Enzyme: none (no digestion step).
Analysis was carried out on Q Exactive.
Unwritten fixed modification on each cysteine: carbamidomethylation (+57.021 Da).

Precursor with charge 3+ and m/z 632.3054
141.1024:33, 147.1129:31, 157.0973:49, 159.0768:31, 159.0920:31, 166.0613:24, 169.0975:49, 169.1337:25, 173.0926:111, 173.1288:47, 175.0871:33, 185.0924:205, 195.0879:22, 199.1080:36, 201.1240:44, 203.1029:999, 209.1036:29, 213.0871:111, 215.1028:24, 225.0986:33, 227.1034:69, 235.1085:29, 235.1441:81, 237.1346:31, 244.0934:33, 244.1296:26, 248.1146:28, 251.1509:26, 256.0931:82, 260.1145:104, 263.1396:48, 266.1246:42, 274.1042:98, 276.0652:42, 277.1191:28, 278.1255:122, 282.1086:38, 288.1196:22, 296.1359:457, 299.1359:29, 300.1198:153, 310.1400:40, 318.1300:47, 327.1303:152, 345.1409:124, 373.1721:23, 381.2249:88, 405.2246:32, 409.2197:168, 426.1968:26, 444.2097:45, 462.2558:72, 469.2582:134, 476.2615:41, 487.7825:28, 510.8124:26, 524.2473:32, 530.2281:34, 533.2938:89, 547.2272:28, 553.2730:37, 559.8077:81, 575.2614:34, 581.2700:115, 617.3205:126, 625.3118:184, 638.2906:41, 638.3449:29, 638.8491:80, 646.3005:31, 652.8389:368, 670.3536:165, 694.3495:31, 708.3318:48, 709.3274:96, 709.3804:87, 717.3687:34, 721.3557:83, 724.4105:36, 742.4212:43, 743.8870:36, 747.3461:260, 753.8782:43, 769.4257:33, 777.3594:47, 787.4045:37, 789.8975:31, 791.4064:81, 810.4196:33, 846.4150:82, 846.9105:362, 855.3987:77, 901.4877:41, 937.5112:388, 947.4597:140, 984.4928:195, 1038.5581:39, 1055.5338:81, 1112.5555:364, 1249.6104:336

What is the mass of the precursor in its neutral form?
That works out to 1893.894 Da: (m/z − 1.00728) × 3.

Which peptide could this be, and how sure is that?
1) ADSAVHGAPRALSALCDPS (prob. 99%)

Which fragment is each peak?
159.08 a2 | 185.09 y2-H2O | 203.10 y2 | 256.09 b3-H2O | 266.12 internal-HGA | 274.10 b3 | 300.12 y3-H2O | 318.13 y3 | 327.13 b4-H2O | 345.14 b4 | 373.17 internal-DSAV | 426.20 b5-H2O | 444.21 b5 | 553.27 a6 | 581.27 b6 | 617.32 b13++ | 638.29 b7 | 652.84 b14++ | 709.33 b8 | 709.38 b15++ | 846.42 y17-NH3++ | 846.91 b17++

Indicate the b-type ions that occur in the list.
b3, b4, b5, b6, b7, b8, b13, b14, b15 and b17.

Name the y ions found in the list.
y2 and y3.